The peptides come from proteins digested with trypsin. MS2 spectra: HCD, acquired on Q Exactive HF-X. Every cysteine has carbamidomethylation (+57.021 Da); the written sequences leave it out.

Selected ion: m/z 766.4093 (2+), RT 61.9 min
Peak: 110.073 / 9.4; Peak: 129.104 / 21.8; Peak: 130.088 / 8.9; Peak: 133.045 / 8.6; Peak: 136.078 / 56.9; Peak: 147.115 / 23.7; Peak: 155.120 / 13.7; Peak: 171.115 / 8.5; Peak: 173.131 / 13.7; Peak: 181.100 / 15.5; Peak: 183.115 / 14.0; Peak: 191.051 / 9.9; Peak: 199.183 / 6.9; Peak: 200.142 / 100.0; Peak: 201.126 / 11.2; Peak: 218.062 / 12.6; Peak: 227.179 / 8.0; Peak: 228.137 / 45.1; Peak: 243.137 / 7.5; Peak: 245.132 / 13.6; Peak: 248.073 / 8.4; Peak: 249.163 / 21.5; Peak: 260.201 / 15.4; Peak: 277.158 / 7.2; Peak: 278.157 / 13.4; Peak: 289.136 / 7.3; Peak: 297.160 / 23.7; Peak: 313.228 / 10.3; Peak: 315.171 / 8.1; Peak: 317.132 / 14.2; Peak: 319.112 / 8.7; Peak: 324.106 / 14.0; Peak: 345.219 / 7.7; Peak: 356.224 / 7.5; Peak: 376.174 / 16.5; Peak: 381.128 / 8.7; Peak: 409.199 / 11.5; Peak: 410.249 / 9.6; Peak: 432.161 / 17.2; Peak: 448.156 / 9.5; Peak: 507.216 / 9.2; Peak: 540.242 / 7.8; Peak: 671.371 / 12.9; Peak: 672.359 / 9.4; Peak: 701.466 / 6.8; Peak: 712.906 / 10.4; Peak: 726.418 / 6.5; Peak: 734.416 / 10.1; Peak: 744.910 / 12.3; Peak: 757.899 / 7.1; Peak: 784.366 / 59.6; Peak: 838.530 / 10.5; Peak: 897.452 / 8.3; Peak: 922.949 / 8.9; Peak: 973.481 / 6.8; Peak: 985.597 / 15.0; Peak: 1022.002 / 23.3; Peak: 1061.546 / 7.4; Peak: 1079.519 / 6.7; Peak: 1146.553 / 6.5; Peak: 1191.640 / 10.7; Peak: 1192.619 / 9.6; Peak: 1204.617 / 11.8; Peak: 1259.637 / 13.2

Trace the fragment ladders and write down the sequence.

Taking the precursor at m/z 766.4093 with its charge of 2+, we get a neutral mass of 1530.804 Da.

y ladder, read from the C-terminal end, beginning with water plus a proton (19.018):
y1 147.115: +128.097 = K
y2 260.201: +113.086 = L/I
y? 701.466: +441.265 = unidentified residues
y? 838.530: +137.064 = H
y? 985.597: +147.067 = F
Last y -> MH+ (whole peptide): 546.21 = unidentified residues

Reading from the N-terminal end, the b series starts at a proton (1.007):
b1 191.051: +190.044 = M(+15.99) with the terminal +43.01
b2 248.073: +57.022 = G
b3 319.112: +71.039 = A
b4 448.156: +129.044 = E

From b 448.156, y 985.597 and the neutral mass: 99.07 = V

Result: [Carbamyl]-M[Oxidation]GAEVFH<441.265>LK, incomplete where a mass is shown. I and L are not distinguished.

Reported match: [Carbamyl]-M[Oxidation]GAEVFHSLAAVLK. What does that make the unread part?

- SLAAV: calculated 441.259, observed 441.265
Calculated mass 1530.786 Da; observed 1530.804 Da.

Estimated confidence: fairly high, 90%
Annotated peaks:
147.115 y1
260.201 y2
701.466 y7
838.530 y8
985.597 y9
191.051 b1
248.073 b2
319.112 b3
448.156 b4
129.104 y1-H2O
130.088 y1-NH3
734.416 parent-CH4SO²⁺
757.899 parent-NH3²⁺
110.073 imm(H)